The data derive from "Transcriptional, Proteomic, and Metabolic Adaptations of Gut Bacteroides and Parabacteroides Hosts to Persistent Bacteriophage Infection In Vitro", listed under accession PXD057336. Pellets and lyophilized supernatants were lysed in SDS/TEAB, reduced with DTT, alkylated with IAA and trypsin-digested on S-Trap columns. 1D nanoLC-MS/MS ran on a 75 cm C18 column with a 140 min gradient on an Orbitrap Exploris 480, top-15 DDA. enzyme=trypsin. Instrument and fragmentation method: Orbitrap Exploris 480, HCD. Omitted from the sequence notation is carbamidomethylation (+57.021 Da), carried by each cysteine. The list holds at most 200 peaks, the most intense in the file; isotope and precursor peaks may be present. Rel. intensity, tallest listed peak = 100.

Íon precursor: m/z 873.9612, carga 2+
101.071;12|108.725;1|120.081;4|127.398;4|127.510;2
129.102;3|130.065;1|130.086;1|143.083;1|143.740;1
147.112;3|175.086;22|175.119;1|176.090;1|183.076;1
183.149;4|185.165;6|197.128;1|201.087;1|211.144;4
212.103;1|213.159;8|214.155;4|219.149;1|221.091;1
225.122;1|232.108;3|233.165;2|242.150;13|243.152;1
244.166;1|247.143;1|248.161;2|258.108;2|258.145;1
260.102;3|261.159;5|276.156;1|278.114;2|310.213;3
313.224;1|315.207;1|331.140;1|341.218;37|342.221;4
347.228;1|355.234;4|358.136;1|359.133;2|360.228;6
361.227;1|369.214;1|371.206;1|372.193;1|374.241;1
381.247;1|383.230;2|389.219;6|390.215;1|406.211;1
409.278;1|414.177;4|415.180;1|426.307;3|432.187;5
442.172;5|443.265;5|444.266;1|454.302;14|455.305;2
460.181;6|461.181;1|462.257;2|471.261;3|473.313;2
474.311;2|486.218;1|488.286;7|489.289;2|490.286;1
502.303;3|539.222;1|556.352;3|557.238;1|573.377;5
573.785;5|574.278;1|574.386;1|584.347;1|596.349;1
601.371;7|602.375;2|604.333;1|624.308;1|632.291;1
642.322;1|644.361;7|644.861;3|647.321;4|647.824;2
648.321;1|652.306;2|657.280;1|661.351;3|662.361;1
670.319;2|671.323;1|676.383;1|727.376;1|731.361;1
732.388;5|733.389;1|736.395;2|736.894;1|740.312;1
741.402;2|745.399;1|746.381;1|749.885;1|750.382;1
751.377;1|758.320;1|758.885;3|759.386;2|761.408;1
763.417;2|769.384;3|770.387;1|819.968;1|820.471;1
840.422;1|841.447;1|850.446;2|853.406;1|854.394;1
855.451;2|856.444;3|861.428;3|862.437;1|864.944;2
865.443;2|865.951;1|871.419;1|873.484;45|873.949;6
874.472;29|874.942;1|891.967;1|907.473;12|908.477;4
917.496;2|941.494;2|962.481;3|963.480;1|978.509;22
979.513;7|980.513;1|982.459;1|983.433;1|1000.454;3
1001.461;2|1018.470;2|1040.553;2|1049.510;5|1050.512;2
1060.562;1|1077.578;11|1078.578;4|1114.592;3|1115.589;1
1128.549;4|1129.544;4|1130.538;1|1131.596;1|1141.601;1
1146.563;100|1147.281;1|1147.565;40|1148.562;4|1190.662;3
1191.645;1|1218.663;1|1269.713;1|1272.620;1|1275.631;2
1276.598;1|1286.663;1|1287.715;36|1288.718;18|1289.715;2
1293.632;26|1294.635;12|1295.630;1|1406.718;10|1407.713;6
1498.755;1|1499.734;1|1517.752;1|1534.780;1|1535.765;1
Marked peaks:
101.071	immonium Q
120.081	immonium F
129.102	y(1)-H2O
130.086	y(1)-NH3
147.112	y(1)
183.076	int EA-H2O
185.165	a(2)
201.087	int EA
213.159	b(2)
214.155	int LQ-CO
233.165	int LF-CO
242.150	int LQ
243.152	int LQ iso1
258.108	int EAG
258.145	y(2)-H2O
261.159	int LF
276.156	y(2)
313.224	a(3)
341.218	b(3)
342.221	b(3) iso1
355.234	int LQL
389.219	int QLF
415.180	int PSTE
426.307	a(4)
454.302	b(4)
455.305	b(4) iso1
486.218	int PSTEA
502.303	int LQLF
573.377	a(5)
573.785	y(11) 2+
584.347	b(5)-NH3
601.371	b(5)
602.375	b(5) iso1
604.333	y(5)
647.321	y(12) 2+
647.824	y(12) 2+ iso1
648.321	y(12) 2+ iso2
661.351	y(6)
732.388	y(7)
733.389	y(7) iso1
758.885	y(14)-H2O 2+
759.386	y(14)-H2O 2+ iso1
861.428	y(8)
862.437	y(8) iso1
962.481	y(9)
963.480	y(9) iso1
1049.510	y(10)
1050.512	y(10) iso1
1128.549	y(11)-H2O
1129.544	y(11)-H2O iso1
1130.538	y(11)-H2O iso2
1146.563	y(11)
1147.565	y(11) iso1
1148.562	y(11) iso2
1275.631	y(12)-H2O
1276.598	y(12)-NH3
1293.632	y(12)
1294.635	y(12) iso1
1295.630	y(12) iso2
1406.718	y(13)
1407.713	y(13) iso1
1517.752	y(14)-NH3
1534.780	y(14)
Peptide: VLQLFPSTEAGNTLEK
Confidence: 90%
Modified residues: none | Formula: C78H127N19O26 | Calculated monoisotopic mass: 1745.9200 Da | Precursor mass error: -6.9 ppm | Intensity explained: 49% | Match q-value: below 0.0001 | Order taken from the database: V1-L2, N12-L14